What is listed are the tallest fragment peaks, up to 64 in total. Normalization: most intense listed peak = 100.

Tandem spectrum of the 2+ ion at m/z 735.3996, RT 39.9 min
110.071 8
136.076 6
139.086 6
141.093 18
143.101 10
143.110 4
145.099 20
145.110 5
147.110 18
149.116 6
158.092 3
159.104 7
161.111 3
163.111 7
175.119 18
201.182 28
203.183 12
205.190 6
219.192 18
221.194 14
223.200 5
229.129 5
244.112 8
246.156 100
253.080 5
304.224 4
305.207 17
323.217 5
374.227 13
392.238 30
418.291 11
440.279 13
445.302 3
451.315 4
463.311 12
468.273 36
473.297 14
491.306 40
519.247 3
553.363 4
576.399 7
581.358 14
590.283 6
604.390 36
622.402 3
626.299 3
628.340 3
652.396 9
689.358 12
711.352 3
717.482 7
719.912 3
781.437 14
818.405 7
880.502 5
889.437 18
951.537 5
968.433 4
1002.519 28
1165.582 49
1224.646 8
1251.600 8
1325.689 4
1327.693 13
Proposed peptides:
- [iTRAQ8plex]-YLAEVATGDAR, probability 99%
Elemental formula: C57[13C]7H104N17[15N]O21
Error: +1.2 ppm
Explained intensity: 38%
Bond coverage: 8 of 10
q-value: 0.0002
Protein: 14-3-3 protein zeta (C7M84_000361, A0A423TWV0)
Residues: 129-139
Residues the ladder does not order: T7-D9
Matched peaks: y1 (175.119), y2 (246.156), y5 (519.247), y6 (590.283), y7 (689.358), y8 (818.405), y9 (889.437), y10 (1002.519), b1 (468.273), b2 (581.358), b3 (652.396), b4 (781.437), b5 (880.502), b6 (951.537), b9 (1224.646), y1-NH3 (158.092), y2-NH3 (229.129), a1 (440.279), a2 (553.363), imm Y (136.076)

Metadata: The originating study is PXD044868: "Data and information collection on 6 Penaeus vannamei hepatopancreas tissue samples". The biological source of the sample is Penaeus vannamei. The sample: material: hepatopancreas; treatment: white spot syndrome virus infection; time: 12 h post infection. Cleavage enzyme: trypsin. Acquisition was done on Q Exactive HF.